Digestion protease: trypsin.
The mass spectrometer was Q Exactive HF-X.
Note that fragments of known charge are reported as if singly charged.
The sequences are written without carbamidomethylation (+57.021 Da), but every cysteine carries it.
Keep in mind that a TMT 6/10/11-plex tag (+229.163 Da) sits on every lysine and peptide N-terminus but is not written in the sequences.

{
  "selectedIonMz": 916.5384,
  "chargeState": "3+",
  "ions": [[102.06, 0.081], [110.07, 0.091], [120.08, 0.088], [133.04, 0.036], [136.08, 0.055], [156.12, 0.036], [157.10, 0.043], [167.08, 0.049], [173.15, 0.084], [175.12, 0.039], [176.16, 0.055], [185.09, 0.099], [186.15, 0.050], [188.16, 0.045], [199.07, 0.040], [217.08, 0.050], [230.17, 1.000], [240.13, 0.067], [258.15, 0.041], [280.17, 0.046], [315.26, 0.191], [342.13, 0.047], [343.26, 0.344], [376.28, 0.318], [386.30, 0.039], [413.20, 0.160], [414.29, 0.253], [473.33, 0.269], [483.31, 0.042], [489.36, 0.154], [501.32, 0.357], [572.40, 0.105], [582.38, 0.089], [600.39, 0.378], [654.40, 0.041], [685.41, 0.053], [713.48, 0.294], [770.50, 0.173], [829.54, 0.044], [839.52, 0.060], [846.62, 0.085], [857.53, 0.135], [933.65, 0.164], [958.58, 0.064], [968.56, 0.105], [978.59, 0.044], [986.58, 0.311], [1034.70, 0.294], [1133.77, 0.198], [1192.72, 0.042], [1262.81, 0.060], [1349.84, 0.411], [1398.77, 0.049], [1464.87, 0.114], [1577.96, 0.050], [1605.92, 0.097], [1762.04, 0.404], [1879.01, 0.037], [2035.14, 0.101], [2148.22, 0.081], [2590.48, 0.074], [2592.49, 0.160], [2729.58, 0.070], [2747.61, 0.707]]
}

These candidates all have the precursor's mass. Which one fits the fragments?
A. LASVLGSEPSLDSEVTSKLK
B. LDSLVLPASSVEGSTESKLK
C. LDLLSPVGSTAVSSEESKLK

LASVLGSEPSLDSEVTSKLK, option A.

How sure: 0.99
Fragment matches: {"immonium E": 102.06, "internal-PS-CO": 157.10, "internal-PS-H2O": 167.08, "internal-PS": 185.09, "internal-SE-H2O": 199.07, "internal-SE": 217.08, "whole tag": 230.17, "internal-ASV-H2O": 240.13, "internal-ASV": 258.15, "a1": 315.26, "b1": 343.26, "y1": 376.28, "a2": 386.30, "internal-PSLD": 413.20, "b2": 414.29, "a3": 473.33, "b3-H2O": 483.31, "y2": 489.36, "b3": 501.32, "a4": 572.40, "b4-H2O": 582.38, "b4": 600.39, "b5": 713.48, "b6": 770.50, "a7": 829.54, "b7-H2O": 839.52, "y3": 846.62, "b7": 857.53, "y4": 933.65, "a8": 958.58, "b8-H2O": 968.56, "b8": 986.58, "y5": 1034.70, "y6": 1133.77, "y7": 1262.81, "y8": 1349.84, "b12": 1398.77, "y9": 1464.87, "y10": 1577.96, "y12": 1762.04, "y15": 2035.14, "y16": 2148.22, "precursor": 2747.61}